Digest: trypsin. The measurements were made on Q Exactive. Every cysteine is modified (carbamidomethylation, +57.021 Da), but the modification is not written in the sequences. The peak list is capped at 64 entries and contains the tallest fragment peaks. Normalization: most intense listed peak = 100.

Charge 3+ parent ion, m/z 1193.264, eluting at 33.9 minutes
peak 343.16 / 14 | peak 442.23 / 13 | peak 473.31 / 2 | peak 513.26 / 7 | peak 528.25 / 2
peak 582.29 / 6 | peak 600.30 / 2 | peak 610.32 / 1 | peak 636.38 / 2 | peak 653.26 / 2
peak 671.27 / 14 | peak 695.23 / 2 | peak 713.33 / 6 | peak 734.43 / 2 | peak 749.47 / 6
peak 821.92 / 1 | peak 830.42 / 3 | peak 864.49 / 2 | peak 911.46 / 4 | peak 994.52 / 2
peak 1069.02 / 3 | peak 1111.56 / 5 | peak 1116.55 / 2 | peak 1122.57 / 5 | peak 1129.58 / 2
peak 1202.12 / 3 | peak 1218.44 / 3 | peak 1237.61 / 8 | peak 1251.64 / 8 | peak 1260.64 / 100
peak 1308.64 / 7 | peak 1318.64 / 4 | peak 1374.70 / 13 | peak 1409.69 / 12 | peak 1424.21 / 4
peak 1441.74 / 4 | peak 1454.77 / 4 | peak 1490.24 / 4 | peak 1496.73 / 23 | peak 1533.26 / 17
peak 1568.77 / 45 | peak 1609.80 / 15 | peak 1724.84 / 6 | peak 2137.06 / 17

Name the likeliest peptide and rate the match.
[Acetyl]-ASAAVASMVLDPKASPALMDLSTADEEDLYGRLK [99%]

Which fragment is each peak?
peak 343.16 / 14 b4 | peak 442.23 / 13 b5 | peak 473.31 / 2 y4 | peak 513.26 / 7 b6 | peak 528.25 / 2 int(PALMD)
peak 582.29 / 6 b7-H2O | peak 600.30 / 2 b7 | peak 610.32 / 1 n/a | peak 636.38 / 2 y5 | peak 653.26 / 2 n/a
peak 671.27 / 14 n/a | peak 695.23 / 2 n/a | peak 713.33 / 6 b8-H2O | peak 734.43 / 2 n/a | peak 749.47 / 6 y6
peak 821.92 / 1 n/a | peak 830.42 / 3 b9 | peak 864.49 / 2 y7 | peak 911.46 / 4 n/a | peak 994.52 / 2 n/a
peak 1069.02 / 3 y19++ | peak 1111.56 / 5 n/a | peak 1116.55 / 2 n/a | peak 1122.57 / 5 y9 | peak 1129.58 / 2 n/a
peak 1202.12 / 3 n/a | peak 1218.44 / 3 n/a | peak 1237.61 / 8 y10 | peak 1251.64 / 8 y23-H2O++ | peak 1260.64 / 100 y23++
peak 1308.64 / 7 y11 | peak 1318.64 / 4 n/a | peak 1374.70 / 13 y25++ | peak 1409.69 / 12 y12 | peak 1424.21 / 4 y26++
peak 1441.74 / 4 b15 | peak 1454.77 / 4 n/a | peak 1490.24 / 4 n/a | peak 1496.73 / 23 y13 | peak 1533.26 / 17 y28++
peak 1568.77 / 45 y29++ | peak 1609.80 / 15 b17 | peak 1724.84 / 6 y15 | peak 2137.06 / 17 y19

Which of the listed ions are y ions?
y4, y5, y6, y7, y9, y10, y11, y12, y13, y15, y19, y23, y25, y26, y28 and y29.

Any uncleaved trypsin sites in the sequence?
Missed after K13 and R32; count 2.

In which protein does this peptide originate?
26S proteasome regulatory subunit 6B homolog (RPT3, Q9SEI4), residues 2 to 35 (other genes whose proteins hold it: 1).